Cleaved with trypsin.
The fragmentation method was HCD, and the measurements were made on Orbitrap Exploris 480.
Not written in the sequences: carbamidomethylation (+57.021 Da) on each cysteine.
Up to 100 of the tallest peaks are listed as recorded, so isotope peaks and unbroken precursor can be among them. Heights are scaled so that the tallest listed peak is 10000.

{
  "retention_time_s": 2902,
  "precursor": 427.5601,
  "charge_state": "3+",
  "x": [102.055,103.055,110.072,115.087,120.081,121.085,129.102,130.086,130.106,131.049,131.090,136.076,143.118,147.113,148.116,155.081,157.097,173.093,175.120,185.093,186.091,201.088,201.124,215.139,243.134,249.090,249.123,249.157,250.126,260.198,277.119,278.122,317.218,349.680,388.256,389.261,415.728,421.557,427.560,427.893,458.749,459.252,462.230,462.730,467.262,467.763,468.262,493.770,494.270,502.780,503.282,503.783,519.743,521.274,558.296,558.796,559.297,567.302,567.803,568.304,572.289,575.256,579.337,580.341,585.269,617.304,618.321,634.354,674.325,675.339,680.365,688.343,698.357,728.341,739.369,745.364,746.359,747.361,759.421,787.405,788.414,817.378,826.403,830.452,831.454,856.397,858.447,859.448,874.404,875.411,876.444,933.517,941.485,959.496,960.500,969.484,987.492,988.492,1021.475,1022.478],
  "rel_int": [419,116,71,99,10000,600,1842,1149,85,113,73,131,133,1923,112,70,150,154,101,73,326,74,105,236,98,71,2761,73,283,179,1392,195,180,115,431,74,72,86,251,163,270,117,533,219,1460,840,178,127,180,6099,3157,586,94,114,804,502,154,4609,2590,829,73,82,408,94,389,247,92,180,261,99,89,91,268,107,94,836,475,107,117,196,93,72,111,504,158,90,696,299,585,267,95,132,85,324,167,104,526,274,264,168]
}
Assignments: y1+ +K at 147.113, y2+ +I at 260.198, y3+ +G at 317.218, y4+ +A at 388.256, y6+ +YE at 680.365, y8+ +PR at 933.517, y8++ at 467.262, y9++ +A at 502.780, y10++ +E at 567.302, b2+ +FE at 277.119, b9+ at 1021.475, y1-H2O+ at 129.102, y1-NH3+ at 130.086, y8-NH3++ at 458.749, y9-H2O++ at 493.770, y9-NH3++ at 494.270, y10-H2O++ at 558.296, a2+ at 249.123, precursor-H2O+++ at 421.557, precursor+++ at 427.560, int. EA-CO at 173.093, int. EA at 201.088, int. PRYEA at 617.304, int. PRYEAG at 674.325, immonium E at 102.055, immonium F at 120.081, immonium Y at 136.076, immonium F M+1 at 121.085, y1-H2O+ M+1 at 130.106, y1-NH3+ M+1 at 131.090, y1+ M+1 at 148.116, a2+ M+1 at 250.126, b2+ M+1 at 278.122, y4+ M+1 at 389.261, precursor+++ M+1 at 427.893, y8-NH3++ M+1 at 459.252, y8++ M+1 at 467.763, y8++ M+2 at 468.262, y9++ M+1 at 503.282, y9++ M+2 at 503.783, y10-H2O++ M+1 at 558.796, y10-H2O++ M+2 at 559.297, y10++ M+1 at 567.803, y10++ M+2 at 568.304, b9+ M+1 at 1022.478
Sequence: FEAPRYEAGIK
Reliability: 0.99
Modifications: none
Calculated mass: 1279.6561 Da
Precursor error: +1.9 ppm
Share of listed intensity explained: 81%
Observed mass: 1279.658 Da
Residues whose order the peaks leave open: P4-R5, Y6-E7